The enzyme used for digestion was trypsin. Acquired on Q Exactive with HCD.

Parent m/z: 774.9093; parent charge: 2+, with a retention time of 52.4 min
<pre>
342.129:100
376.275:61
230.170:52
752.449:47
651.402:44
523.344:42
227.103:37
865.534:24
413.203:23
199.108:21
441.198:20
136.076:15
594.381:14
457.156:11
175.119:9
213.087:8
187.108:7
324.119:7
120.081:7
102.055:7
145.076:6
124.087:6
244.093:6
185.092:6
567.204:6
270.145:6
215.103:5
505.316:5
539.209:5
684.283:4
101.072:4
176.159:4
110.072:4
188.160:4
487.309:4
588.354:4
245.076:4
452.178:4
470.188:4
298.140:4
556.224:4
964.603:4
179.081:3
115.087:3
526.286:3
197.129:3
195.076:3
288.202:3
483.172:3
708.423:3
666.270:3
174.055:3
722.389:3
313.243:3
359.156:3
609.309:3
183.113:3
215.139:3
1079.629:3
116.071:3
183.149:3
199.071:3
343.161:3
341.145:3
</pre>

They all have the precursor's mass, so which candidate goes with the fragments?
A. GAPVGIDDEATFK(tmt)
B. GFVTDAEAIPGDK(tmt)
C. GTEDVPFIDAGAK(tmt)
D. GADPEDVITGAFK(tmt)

Best fit: D
Count of matched b and y ions: 2 for A, 1 for B, 1 for C and 12 for D.

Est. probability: 0.99
Ion assignments: 342.129: DPE internal; 376.275: y1+; 230.170: cleaved tag; 752.449: y5+; 651.402: y4+; 523.344: y2+; 865.534: y6+; 441.198: PEDV internal; 594.381: y3+; 457.156: DPED internal; 324.119: DPE-H2O internal; 120.081: Imm-F; 102.055: Imm-E; 244.093: b3+; 567.204: b6-H2O+; 684.283: b7+; 101.072: a2+; 452.178: b5-H2O+; 470.188: b5+; 964.603: y7+; 666.270: b7-H2O+; 1079.629: y8+; 341.145: b4+